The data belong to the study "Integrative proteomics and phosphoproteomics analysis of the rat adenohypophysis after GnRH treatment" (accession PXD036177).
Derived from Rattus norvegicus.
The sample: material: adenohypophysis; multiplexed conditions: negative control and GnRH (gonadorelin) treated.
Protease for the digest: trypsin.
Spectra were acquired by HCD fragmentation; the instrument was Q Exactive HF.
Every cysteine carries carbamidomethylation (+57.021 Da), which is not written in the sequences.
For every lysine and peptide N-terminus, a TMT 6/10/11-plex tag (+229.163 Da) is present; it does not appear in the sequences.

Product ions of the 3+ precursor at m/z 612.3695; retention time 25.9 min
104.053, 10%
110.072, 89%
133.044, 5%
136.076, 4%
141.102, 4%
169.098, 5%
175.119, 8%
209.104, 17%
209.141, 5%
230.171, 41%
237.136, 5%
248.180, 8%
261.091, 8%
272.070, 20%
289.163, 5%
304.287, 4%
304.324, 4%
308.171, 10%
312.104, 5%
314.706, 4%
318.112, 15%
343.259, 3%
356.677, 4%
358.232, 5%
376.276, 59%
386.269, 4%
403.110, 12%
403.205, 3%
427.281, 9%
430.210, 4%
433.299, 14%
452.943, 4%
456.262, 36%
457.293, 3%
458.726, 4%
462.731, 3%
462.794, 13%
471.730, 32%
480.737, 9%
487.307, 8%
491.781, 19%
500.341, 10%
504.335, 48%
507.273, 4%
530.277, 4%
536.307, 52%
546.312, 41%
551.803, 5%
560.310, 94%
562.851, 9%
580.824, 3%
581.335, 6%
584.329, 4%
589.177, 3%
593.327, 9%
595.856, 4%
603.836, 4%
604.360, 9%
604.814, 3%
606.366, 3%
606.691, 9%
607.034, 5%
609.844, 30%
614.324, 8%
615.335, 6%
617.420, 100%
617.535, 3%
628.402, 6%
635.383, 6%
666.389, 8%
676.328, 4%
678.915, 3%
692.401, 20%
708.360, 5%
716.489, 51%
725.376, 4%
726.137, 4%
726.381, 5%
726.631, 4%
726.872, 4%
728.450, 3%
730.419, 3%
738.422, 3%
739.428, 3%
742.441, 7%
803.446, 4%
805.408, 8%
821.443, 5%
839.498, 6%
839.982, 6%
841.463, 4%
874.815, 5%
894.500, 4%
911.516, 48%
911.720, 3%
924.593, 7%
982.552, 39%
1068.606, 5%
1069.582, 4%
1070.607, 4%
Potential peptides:
1. RIEPADAHVLQK	99%
Mods: only the fixed ones
Calculated monoisotopic mass: 1834.0831 Da
Organism: Rattus norvegicus
Neutral mass: 1834.087 Da
Residues whose order the peaks leave open: I2-E3, P4-D6
Peak labels:
110.072  Imm-H
141.102  internal PA-CO
169.098  internal PA
209.104  internal AH
209.141  internal HV-CO
230.171  whole tag
237.136  internal HV
308.171  internal AHV
314.706  b3(2+)
376.276  y1
386.269  b1
427.281  y5(2+)
456.262  b6(2+)
462.794  y6(2+)
487.307  y2-NH3
491.781  b7(2+)
504.335  y2
551.803  b8-NH3(2+)
560.310  b8(2+)
604.360  y9(2+)
606.366  precursor-H2O(3+)
606.691  precursor-NH3(3+)
609.844  b9(2+)
617.420  y3
628.402  b3
666.389  b10(2+)
716.489  y4
730.419  b11(2+)
894.500  b6-NH3
911.516  b6
924.593  y6
982.552  b7